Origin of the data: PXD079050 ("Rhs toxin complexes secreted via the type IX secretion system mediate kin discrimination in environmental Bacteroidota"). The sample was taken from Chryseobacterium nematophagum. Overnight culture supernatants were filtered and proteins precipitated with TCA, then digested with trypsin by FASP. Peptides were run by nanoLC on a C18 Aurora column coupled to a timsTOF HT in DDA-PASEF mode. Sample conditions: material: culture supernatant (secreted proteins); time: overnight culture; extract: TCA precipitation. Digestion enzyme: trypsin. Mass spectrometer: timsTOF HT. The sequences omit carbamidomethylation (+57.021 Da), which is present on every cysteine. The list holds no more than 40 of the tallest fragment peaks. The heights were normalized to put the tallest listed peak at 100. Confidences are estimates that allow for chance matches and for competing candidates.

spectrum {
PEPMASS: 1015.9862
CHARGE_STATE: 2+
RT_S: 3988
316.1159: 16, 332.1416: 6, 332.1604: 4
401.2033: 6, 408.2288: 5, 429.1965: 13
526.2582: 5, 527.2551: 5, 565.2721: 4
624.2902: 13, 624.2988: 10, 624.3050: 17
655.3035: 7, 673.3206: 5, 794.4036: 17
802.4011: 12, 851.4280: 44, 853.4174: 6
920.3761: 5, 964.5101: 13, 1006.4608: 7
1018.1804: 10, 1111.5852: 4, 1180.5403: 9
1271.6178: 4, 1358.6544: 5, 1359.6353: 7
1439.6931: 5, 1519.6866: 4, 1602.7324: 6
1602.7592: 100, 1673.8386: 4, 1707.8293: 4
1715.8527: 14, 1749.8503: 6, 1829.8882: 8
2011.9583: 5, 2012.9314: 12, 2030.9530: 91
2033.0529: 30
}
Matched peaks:
y3+ +NFK 408.2288
y5+ +SE 624.2988
y7+ +GI 794.4036
y8+ +G 851.4280
y9+ +L 964.5101
y10+ +F 1111.5852
y11+ +C 1271.6178
y12+ +S 1358.6544
y14+ +PF 1602.7592
y15+ +L 1715.8527
b3+ +EAD 316.1159
b4+ +L 429.1965
b5+ +P 526.2582
b6+ +F 673.3206
b8+ +SC 920.3761
b10+ +FL 1180.5403
b6-H2O+ 655.3035
a4+ 401.2033
prec+ 2030.9530
int PFS 332.1604
Potential peptides:
- EADLPFSCFLGGISENFK, near certain, 99%
Theoretical neutral mass: 2029.9455 Da | Mass error: +6.1 ppm | Intensity explained: 69% | Protein match: UDP-N-acetylmuramate--L-alanine ligase (murC, A0A3M7LDV2) | Protein's organism: Chryseobacterium nematophagum | Order not fixed by the main ion series: E1-D3, G12-I13, S14-E15, N16-K18